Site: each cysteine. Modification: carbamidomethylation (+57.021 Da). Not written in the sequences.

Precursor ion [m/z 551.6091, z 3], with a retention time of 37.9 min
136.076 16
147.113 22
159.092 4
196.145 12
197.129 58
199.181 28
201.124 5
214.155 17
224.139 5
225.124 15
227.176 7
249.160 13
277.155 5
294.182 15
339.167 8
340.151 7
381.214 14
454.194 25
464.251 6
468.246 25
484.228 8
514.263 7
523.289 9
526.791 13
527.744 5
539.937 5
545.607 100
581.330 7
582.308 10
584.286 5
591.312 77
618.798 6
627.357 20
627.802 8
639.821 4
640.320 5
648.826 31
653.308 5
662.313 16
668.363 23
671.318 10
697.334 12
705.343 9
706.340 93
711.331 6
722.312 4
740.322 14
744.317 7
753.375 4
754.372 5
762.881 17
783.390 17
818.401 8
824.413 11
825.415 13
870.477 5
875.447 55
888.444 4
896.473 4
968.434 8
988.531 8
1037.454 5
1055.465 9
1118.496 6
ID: QLDDERIDSLSSFK (99%)
PTMs: none; Chemical formula: C70H113N19O27; Theoretical neutral mass: 1651.8053 Da; Matched intensity: 65%; Bond coverage: 13 of 13; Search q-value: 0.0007; Source protein: Collagen alpha-2(VI) chain (COL6A2, P12110); Protein positions: 675-688; Organism: Homo sapiens; Termini: one end was not made by the enzyme; Order taken from the database: none
Peaks accounted for: 545.607 (precursor-H2O 3+); 706.340 (y12 2+); 591.312 (y10 2+); 648.826 (y11 2+); 454.194 (b4-H2O); 468.246 (y4); 668.363 (y6); 147.113 (y1); 214.155 (a2); 762.881 (y13 2+); 783.390 (y7); 294.182 (y2); 225.124 (b2-NH3); 740.322 (b6-NH3); 381.214 (y3); 526.791 (y9 2+); 697.334 (y12-H2O 2+); 671.318 (b12-H2O 2+); 582.308 (y10-H2O 2+); 1055.465 (b9-NH3); 627.802 (b11-H2O 2+); 339.167 (b3-H2O); 968.434 (b8-NH3); 484.228 (b8-H2O 2+); 581.330 (y5); 514.263 (int. DERI); 340.151 (b3-NH3); 640.320 (y11-H2O 2+ 13C); 224.139 (b2-H2O); 277.155 (y2-NH3); 754.372 (y13-NH3 2+); 201.124 (int. SL); 527.744 (b9-H2O 2+); 584.286 (b10-H2O 2+); 896.473 (y8); 639.821 (y11-H2O 2+)

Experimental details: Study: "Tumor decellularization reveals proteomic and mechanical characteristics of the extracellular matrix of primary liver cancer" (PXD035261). The biological source of the sample is Homo sapiens. Cleavage enzyme: trypsin. Instrument: Orbitrap Fusion Lumos; fragmentation: HCD.